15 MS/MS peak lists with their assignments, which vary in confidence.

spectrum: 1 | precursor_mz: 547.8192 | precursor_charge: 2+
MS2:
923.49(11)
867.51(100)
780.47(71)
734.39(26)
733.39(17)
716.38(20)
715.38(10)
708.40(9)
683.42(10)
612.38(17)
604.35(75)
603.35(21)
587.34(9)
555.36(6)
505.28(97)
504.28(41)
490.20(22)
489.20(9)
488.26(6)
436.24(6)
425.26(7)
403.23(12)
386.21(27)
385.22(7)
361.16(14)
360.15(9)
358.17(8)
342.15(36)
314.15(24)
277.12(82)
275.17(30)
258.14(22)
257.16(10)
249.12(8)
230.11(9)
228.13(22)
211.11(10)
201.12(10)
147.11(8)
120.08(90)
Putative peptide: VQSPAGPLAVR (probable)
Molecular formula: C48H83N15O14
Peaks accounted for: b2-NH3 (211.11) | b2 (228.13) | y2-NH3 (257.16) | y9-H2O++ (425.26) | y5 (555.36) | y6 (612.38) | y7 (683.42) | b8-NH3 (733.39) | y8 (780.47) | y9 (867.51)

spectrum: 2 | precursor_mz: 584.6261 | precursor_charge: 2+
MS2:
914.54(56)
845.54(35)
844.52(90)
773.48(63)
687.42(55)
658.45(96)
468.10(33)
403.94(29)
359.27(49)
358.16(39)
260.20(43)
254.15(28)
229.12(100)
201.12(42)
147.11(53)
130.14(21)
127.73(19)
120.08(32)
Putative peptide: unidentified

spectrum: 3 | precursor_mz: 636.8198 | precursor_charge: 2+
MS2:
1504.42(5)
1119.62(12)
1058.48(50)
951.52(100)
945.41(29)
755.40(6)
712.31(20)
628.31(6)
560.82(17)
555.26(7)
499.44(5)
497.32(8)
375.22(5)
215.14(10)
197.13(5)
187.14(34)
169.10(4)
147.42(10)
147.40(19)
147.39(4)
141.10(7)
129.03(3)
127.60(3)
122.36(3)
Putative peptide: unidentified

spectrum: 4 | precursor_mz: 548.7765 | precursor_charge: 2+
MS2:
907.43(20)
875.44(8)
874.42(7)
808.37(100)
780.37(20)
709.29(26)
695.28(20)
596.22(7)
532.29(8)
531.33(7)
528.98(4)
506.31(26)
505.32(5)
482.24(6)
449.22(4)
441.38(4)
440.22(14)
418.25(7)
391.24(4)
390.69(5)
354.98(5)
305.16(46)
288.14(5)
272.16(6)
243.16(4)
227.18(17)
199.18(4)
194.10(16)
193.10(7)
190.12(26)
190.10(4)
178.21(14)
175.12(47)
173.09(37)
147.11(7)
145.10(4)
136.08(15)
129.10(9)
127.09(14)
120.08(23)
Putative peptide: unassigned

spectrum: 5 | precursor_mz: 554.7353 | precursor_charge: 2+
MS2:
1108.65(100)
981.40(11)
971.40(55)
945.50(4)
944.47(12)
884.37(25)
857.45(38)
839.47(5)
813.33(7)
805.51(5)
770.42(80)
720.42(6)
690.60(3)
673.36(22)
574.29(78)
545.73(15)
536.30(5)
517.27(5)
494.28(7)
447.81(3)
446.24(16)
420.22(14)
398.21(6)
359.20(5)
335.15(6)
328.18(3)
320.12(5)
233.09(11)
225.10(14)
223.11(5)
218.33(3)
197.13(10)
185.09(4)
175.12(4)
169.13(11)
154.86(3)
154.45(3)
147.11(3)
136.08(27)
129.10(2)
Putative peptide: HSAYWEC(+57.02)R (probable)
Molecular formula: C48H65N15O14S; Protein match: Uncharacterized protein LOC113498898 isoform X1 (LOC113498898, A0A7E5W2X2)
Peaks accounted for: immonium Y (136.08) | y1 (175.12) | b2 (225.10) | y2 (335.15) | parent-H2O++ (545.73) | y5 (813.33) | y6 (884.37) | y7 (971.40)

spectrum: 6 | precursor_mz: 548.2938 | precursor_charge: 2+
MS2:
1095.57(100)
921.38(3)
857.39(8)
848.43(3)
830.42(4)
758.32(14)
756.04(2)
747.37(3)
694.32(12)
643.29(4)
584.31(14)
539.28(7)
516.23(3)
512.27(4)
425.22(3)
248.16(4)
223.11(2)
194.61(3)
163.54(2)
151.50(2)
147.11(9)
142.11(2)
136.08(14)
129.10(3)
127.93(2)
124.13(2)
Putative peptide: RQIADYTTK (probable)
Molecular formula: C47H78N14O16; Protein match: Uncharacterized protein LOC113501861 isoform X1 (LOC113501861, A0A7E5WE51)
Peaks accounted for: y1-H2O (129.10) | immonium Y (136.08) | y1 (147.11) | y2 (248.16) | y4 (512.27) | parent-H2O++ (539.28) | b5 (584.31) | b6 (747.37) | b7-H2O (830.42) | b7 (848.43) | parent (1095.57)

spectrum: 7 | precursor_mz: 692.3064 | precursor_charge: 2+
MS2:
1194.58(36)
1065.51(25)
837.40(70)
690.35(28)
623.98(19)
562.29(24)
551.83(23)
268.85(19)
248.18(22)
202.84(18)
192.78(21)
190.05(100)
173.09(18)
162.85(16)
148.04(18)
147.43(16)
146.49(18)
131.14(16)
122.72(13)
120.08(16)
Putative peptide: not identified

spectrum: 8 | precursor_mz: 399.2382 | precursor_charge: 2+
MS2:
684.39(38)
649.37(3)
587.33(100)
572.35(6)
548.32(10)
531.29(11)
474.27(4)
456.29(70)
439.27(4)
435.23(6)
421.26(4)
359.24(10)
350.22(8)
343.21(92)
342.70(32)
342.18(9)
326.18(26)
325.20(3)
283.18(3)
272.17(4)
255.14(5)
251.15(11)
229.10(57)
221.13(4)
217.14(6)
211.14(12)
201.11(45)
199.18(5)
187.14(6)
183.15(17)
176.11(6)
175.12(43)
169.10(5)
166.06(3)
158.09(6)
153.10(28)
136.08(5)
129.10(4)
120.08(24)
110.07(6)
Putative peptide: LPMIPAR (probable)
Molecular formula: C36H64N10O8S
Peaks accounted for: y1-NH3 (158.09) | int. PA (169.10) | y1 (175.12) | a2 (183.15) | int. PM-CO (201.11) | b2 (211.14) | int. PM (229.10) | y3-H2O (325.20) | y3-NH3 (326.18) | b3 (342.18) | y6++ (342.70) | y3 (343.21) | y4-NH3 (439.27) | y4 (456.29) | y5 (587.33) | y6 (684.39)

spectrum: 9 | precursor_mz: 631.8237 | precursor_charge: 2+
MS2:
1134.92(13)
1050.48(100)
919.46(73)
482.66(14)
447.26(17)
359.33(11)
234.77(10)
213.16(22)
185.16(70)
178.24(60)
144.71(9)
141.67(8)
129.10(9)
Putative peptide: VIMNTEQTGAAK (probable)
Molecular formula: C52H91N15O19S
Peaks accounted for: y1-H2O (129.10) | a2 (185.16) | b2 (213.16) | y5 (447.26) | y9 (919.46) | y10 (1050.48)

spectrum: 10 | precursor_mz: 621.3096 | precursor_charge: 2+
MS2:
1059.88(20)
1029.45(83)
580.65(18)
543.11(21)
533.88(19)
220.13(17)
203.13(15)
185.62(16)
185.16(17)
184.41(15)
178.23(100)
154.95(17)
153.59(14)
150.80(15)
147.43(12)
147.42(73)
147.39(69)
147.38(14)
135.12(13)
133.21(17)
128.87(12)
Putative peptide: unassigned

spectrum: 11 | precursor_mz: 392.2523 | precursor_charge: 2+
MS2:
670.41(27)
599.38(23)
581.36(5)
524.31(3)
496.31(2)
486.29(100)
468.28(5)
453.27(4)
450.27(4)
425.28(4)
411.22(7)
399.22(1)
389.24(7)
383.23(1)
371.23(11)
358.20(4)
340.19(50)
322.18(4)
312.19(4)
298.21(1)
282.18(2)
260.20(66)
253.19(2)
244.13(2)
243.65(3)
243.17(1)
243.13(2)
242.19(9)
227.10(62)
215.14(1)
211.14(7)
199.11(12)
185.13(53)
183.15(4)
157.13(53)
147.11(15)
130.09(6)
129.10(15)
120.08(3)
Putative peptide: IALPELK (probable)
Molecular formula: C37H66N8O10
Peaks accounted for: y1-H2O (129.10) | y1-NH3 (130.09) | y1 (147.11) | a2 (157.13) | int. LP-CO (183.15) | b2 (185.13) | int. PE-CO (199.11) | int. LP (211.14) | int. EL-CO (215.14) | int. PE (227.10) | y2-H2O (242.19) | int. EL (243.13) | y2-NH3 (243.17) | y4++ (243.65) | y2 (260.20) | int. ALP (282.18) | b3 (298.21) | int. LPE-H2O (322.18) | int. LPE (340.19) | y3-H2O (371.23) | y3 (389.24) | int. ALPE (411.22) | int. LPEL (453.27) | y4-H2O (468.28) | y4 (486.29) | a5 (496.31) | b5 (524.31) | y5-H2O (581.36) | y5 (599.38) | y6 (670.41)

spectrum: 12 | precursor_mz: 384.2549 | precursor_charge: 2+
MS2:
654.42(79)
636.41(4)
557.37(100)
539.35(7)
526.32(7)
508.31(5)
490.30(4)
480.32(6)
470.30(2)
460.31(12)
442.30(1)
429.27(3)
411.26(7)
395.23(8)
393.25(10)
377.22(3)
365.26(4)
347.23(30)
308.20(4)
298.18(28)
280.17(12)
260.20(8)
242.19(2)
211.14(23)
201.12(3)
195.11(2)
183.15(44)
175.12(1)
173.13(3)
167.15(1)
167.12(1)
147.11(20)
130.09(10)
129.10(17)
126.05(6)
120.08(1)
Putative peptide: LPPLSLK (probable)
Molecular formula: C37H66N8O9
Peaks accounted for: y1-H2O (129.10) | y1-NH3 (130.09) | y1 (147.11) | int. PP-CO (167.12) | int. LS-CO (173.13) | a2 (183.15) | int. PP (195.11) | int. LS (201.12) | b2 (211.14) | y2-H2O (242.19) | y2 (260.20) | int. PLS-H2O (280.17) | int. PLS (298.18) | b3 (308.20) | y3 (347.23) | int. PPLS (395.23) | int. PLSL (411.26) | y4-H2O (442.30) | y4 (460.31) | a5 (480.32) | b5-H2O (490.30) | b5 (508.31) | y5-H2O (539.35) | y5 (557.37) | y6-H2O (636.41) | y6 (654.42)

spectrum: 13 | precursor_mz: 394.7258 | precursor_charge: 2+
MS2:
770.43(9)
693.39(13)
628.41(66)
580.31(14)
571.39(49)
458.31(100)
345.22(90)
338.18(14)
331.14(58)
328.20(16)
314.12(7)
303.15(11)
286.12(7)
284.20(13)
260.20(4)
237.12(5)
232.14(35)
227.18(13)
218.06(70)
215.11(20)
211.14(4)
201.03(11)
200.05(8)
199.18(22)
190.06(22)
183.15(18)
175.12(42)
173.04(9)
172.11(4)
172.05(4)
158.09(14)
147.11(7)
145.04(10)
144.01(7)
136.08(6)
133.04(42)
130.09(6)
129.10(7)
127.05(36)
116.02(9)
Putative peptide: C(+57.02)GLIIGR (probable)
Molecular formula: C33H61N11O9S
Peaks accounted for: a1 (133.04) | y1-NH3 (158.09) | y1 (175.12) | a2 (190.06) | int. LI-CO (199.18) | b2-H2O (200.05) | y2-NH3 (215.11) | b2 (218.06) | int. LI (227.18) | y2 (232.14) | int. GLI (284.20) | a3 (303.15) | y3-NH3 (328.20) | b3 (331.14) | y3 (345.22) | y4 (458.31) | y5 (571.39) | y6 (628.41)

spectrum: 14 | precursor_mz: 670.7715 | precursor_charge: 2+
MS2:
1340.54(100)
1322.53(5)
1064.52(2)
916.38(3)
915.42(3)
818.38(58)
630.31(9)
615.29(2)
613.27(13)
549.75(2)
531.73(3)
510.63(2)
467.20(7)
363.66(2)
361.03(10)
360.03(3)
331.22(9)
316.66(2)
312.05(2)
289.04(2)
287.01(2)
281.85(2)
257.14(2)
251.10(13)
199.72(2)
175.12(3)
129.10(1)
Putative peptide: none found

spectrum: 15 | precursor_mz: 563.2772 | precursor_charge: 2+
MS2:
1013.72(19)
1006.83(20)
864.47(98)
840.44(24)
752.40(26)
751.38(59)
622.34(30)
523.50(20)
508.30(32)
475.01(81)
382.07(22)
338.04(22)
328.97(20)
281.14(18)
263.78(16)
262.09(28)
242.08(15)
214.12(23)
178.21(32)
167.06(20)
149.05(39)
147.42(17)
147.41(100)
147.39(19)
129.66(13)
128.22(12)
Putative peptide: TC(+57.02)LENPHVR (probable)
Molecular formula: C46H76N16O15S; Protein match: Zinc finger HIT domain-containing protein 3 (LOC113498628, A0A7E5W1M5)
Peaks accounted for: b2 (262.09) | y4 (508.30) | y5 (622.34) | y6 (751.38) | y7 (864.47)

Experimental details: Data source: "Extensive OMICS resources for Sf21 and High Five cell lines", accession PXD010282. Species listed for the study: Spodoptera frugiperda and Trichoplusia ni. Digestion of the proteins employed trypsin. Fragments with a clear isotope pattern were recalculated as singly charged ions.